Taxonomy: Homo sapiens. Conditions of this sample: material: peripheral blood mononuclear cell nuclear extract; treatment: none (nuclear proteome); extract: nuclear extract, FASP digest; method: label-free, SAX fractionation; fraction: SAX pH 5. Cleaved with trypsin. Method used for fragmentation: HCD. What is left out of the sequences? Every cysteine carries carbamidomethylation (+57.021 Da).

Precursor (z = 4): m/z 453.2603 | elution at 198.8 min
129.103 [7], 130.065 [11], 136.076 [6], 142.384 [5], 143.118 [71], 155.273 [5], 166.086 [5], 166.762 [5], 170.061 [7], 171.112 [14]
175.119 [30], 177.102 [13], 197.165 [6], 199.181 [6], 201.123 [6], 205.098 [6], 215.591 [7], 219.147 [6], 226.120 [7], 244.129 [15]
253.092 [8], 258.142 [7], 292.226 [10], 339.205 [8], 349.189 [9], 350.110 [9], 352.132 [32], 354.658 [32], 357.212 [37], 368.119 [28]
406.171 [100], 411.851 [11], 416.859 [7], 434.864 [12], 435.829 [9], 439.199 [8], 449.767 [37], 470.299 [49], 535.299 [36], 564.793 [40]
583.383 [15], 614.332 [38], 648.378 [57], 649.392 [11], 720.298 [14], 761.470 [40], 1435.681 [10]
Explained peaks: 175.12 y1 +R, 535.30 y4 +NFV, 648.38 y5 +L, 761.47 y6 +L, 449.77 y7(2+) +H, 564.79 y9(2+) +N(deam)D, 614.33 y10(2+) +V, 244.13 b2 +KD, 357.21 b3 +I, 470.30 b4 +L, 583.38 b5 +L, 226.12 b2-H2O, 339.21 b3-H2O, 253.09 internal DH, 368.12 internal N(deam)DH
Peptide call: KDILLVN(deam)DHLLNFVR
Probability correct: 99%
Calculated mass: 1809.0149 Da | Backbone bonds with an ion: 10 of 14 | From protein: Sister chromatid cohesion protein PDS5 homolog B (PDS5B, Q9NTI5) | Protein's organism: Homo sapiens | Measured neutral mass: 1809.012 Da